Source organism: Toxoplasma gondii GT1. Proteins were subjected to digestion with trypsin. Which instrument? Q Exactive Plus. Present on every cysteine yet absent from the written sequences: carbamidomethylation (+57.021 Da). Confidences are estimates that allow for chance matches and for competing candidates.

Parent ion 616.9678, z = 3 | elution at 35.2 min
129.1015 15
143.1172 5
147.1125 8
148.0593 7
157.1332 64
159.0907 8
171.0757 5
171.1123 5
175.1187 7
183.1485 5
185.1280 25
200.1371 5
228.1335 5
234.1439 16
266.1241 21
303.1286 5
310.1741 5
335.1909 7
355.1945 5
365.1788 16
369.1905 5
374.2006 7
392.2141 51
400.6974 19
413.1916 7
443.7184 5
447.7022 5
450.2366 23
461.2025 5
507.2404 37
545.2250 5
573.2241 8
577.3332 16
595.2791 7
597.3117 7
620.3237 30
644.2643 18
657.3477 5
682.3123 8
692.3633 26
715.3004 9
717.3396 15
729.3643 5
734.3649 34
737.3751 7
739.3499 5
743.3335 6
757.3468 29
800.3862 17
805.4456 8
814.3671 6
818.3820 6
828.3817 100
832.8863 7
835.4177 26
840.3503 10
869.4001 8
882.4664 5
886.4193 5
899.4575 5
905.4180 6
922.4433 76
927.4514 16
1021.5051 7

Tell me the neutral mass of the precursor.
M = (m/z − 1.00728) × 3 = 1847.882 Da.

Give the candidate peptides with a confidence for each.
ALGAHFCAVSTNLDGTSK
Est. probability: 99%

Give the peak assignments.
y1 147.1125; y2 234.1439; y3 335.1909; y4 392.2141; y5 507.2404; y6 620.3237; y7 734.3649; y8 835.4177; y9 922.4433; y10 1021.5051; y16 2+ 832.8863; b2 185.1280; b6 597.3117; b7 757.3468; b8 828.3817; b9 927.4514; y1-H2O 129.1015; y4-H2O 374.2006; y7-NH3 717.3396; y8-NH3 818.3820; y9-NH3 905.4180; a2 157.1332; a8 800.3862; a9 899.4575; LG-CO internal 143.1172; LG internal 171.1123; NL-CO internal 200.1371; NL internal 228.1335; GAH internal 266.1241; STN internal 303.1286; GAHF internal 413.1916